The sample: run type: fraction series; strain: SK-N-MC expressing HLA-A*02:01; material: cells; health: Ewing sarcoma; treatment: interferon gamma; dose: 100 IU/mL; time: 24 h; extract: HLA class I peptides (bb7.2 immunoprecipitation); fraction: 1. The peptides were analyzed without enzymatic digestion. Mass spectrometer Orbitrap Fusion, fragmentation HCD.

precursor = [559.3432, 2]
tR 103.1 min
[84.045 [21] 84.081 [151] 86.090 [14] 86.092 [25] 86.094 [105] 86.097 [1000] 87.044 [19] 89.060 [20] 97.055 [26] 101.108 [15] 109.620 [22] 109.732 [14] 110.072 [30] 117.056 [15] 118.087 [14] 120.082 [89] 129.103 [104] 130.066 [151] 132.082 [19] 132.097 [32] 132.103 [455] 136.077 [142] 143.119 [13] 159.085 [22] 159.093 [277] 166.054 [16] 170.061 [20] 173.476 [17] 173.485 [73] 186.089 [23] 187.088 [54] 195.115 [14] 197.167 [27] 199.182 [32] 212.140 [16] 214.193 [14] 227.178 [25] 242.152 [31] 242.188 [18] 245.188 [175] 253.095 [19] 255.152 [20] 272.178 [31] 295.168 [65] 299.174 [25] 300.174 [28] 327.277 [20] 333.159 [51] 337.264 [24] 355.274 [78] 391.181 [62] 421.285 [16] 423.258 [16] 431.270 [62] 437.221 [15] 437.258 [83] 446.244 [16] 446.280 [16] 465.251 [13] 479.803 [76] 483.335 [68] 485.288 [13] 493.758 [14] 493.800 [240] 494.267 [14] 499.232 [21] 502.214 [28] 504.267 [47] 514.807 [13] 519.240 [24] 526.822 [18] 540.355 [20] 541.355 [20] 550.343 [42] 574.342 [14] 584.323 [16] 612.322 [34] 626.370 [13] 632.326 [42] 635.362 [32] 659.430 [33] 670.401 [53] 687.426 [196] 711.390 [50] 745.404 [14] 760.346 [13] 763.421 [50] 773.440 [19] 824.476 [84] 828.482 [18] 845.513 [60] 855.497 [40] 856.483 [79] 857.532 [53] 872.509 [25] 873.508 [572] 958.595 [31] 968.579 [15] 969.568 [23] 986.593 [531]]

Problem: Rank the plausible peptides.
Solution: KLIQGFWLI
Probability correct: 99%

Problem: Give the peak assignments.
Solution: 86.097 -> L/I immonium; 873.508 -> b7; 986.593 -> b8; 132.103 -> y1; 159.093 -> W immonium; 493.800 -> b8++; 687.426 -> b6; 245.188 -> y2; 84.081 -> K-NH3 immonium; 120.082 -> F immonium; 437.258 -> b7++; 856.483 -> b7-NH3; 355.274 -> b3; 483.335 -> b4; 391.181 -> int(GFW); 431.270 -> y3; 845.513 -> a7; 670.401 -> b6-NH3; 333.159 -> int(QGF); 763.421 -> y6; 504.267 -> int(GFWL); 550.343 -> precursor-H2O++; 855.497 -> b7-H2O; 659.430 -> a6; 635.362 -> y5; 272.178 -> int(WL-CO); 242.152 -> int(IQ); 958.595 -> a8; 300.174 -> int(WL); 299.174 -> int(IQG); 227.178 -> y2-H2O; 519.240 -> int(QGFW); 337.264 -> b3-H2O; 186.089 -> int(QG); 969.568 -> b8-NH3; 84.045 -> Q-NH3 immonium; 540.355 -> b5; 327.277 -> a3; 242.188 -> b2; 446.244 -> int(IQGF); 968.579 -> b8-H2O; 101.108 -> a1; 214.193 -> a2; 485.288 -> b8-NH3++

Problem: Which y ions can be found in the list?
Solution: y1, y2, y3, y5 and y6.

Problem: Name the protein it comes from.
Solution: Protein ELYS (AHCTF1, Q8WYP5), residues 810 to 818.